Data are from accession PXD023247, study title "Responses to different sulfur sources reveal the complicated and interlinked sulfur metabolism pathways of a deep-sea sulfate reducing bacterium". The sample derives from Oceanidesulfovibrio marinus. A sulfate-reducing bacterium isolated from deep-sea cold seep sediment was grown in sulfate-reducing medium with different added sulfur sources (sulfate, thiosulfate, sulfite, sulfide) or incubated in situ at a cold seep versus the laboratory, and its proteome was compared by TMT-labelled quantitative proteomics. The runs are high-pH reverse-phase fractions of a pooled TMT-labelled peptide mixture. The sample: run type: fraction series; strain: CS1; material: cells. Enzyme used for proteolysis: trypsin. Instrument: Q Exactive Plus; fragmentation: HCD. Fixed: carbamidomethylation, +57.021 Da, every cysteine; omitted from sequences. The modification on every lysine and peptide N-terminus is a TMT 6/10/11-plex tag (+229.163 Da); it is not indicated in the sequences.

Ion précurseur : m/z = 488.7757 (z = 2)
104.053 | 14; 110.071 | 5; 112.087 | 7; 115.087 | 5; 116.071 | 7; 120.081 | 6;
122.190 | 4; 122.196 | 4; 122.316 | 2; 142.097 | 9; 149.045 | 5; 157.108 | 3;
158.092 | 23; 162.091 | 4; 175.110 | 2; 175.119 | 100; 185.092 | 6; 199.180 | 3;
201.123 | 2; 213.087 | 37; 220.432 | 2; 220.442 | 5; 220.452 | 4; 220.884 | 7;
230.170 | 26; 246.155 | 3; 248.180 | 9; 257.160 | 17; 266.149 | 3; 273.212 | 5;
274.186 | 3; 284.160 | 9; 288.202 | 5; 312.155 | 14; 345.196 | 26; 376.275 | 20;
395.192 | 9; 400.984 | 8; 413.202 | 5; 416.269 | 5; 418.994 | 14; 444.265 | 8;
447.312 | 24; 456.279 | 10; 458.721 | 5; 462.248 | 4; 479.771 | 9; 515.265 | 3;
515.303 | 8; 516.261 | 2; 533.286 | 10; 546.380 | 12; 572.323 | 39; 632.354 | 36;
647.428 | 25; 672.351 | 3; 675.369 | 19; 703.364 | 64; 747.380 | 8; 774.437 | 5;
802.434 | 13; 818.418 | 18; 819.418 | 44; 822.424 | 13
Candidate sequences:
1. DVAGMVR (99%)
Monoisotopic mass: 975.5374 Da
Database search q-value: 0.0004
Protein: Maltokinase (treS, A0A6P1ZFK0)
Taxon: Oceanidesulfovibrio marinus
Order taken from the database: none
What each peak is: {"M immonium": 104.053, "R-NH3 immonium": 112.087, "y(1)-H2O": 157.108, "y(1)-NH3": 158.092, "y(1)": 175.119, "cleaved tag": 230.170, "y(2)-NH3": 257.160, "y(2)": 274.186, "b(1)": 345.196, "a(2)": 416.269, "b(2)": 444.265, "y(4)": 462.248, "prec-H2O(2+)": 479.771, "b(3)": 515.303, "y(5)-NH3": 516.261, "y(5)": 533.286, "b(4)": 572.323, "y(6)": 632.354, "a(5)": 675.369, "b(5)": 703.364, "a(6)": 774.437, "b(6)": 802.434}